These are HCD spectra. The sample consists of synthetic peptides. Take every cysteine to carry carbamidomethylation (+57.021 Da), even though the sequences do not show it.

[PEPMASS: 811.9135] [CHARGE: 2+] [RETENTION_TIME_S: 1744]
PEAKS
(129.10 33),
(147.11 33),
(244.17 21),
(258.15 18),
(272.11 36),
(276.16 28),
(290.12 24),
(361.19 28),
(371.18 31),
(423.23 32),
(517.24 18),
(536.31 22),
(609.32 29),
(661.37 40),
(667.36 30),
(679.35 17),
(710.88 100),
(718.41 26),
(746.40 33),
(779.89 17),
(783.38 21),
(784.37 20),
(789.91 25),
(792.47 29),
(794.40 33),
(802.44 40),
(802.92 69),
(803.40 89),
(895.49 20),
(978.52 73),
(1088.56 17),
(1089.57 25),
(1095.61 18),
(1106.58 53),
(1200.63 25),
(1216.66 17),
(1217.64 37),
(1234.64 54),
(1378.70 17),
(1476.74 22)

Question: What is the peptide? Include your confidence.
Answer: MASVQQGEKQLFEK
Estimated confidence: high

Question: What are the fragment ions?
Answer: y1-H2O at 129.10 | y1 at 147.11 | y2-H2O at 258.15 | b3-H2O at 272.11 | y2 at 276.16 | b3 at 290.12 | b4-H2O at 371.18 | y3 at 423.23 | b5 at 517.24 | y4 at 536.31 | y10-NH3^2 at 609.32 | y11^2 at 667.36 | y12^2 at 710.88 | y13^2 at 746.40 | y6 at 792.47 | prec-H2O^2 at 802.92 | prec-NH3^2 at 803.40 | y8 at 978.52 | y9-H2O at 1088.56 | y9-NH3 at 1089.57 | y9 at 1106.58 | b11 at 1200.63 | y10 at 1234.64 | b13 at 1476.74

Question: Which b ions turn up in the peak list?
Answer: b3, b5, b11 and b13.